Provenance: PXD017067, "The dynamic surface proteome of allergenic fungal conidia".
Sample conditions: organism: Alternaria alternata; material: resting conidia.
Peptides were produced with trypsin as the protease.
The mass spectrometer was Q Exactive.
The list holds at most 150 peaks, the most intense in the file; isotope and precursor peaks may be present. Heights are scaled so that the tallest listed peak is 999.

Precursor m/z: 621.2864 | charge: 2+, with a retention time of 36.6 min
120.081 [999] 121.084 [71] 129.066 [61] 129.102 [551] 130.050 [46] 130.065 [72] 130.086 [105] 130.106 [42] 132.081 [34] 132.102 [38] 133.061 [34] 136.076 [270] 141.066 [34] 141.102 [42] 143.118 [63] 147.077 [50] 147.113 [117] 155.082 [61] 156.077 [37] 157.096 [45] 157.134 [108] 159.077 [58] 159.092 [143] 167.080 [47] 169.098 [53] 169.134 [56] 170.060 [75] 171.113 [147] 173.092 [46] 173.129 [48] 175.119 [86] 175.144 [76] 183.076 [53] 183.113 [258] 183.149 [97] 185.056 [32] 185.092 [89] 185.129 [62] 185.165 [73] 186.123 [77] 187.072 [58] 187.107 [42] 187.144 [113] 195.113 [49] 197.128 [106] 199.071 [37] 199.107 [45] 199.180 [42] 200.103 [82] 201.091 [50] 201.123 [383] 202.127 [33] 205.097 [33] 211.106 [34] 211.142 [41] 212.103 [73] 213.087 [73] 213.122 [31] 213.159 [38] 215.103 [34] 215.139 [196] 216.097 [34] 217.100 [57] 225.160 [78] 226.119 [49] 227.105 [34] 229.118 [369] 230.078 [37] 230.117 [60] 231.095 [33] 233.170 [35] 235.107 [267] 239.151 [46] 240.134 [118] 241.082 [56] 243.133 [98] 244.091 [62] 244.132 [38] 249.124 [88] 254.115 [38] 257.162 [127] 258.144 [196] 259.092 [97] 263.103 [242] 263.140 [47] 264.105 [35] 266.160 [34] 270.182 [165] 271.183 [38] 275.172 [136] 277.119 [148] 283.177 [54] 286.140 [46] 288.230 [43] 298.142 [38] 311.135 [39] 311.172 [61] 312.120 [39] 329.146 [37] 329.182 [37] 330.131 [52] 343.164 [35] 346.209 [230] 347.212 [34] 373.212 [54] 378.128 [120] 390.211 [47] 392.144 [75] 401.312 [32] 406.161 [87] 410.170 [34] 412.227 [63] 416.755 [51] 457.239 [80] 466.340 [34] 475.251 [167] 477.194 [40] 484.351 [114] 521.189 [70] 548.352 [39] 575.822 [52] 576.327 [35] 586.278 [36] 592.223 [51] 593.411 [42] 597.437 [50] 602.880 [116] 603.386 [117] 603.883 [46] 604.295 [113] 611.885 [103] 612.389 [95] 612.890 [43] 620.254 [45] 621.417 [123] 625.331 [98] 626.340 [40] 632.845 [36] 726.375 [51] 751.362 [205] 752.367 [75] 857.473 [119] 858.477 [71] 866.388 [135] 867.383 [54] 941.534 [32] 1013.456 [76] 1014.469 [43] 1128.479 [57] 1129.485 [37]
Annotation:
120.081  Imm-F
121.084  Imm-F 13C
129.102  y1-H2O
130.086  y1-NH3
147.113  y1
201.123  a2
202.127  a2 13C
211.106  b2-H2O
229.118  b2
257.162  y2-H2O
258.144  y2-NH3
275.172  y2
311.135  internal-EAQ-H2O
312.120  internal-EEA-H2O
329.146  internal-EAQ
329.182  y3-NH3
330.131  internal-EEA
346.209  y3
347.212  y3 13C
378.128  internal-DFD
392.144  internal-DFE
406.161  internal-FEE
410.170  internal-FDF
457.239  y4-H2O
475.251  y4
521.189  internal-DFEE
586.278  y5-H2O
604.295  y5
751.362  y6
752.367  y6 13C
866.388  y7
1013.456  y8
1128.479  y9
1129.485  y9 13C
First choice: IDFDFEEAQK
Conf.: 99%
PTMs: none
Molecular formula: C56H80N12O20
Error: -2.4 ppm
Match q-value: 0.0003
Neutral mass: 1240.558 Da
Residues whose order the peaks leave open: none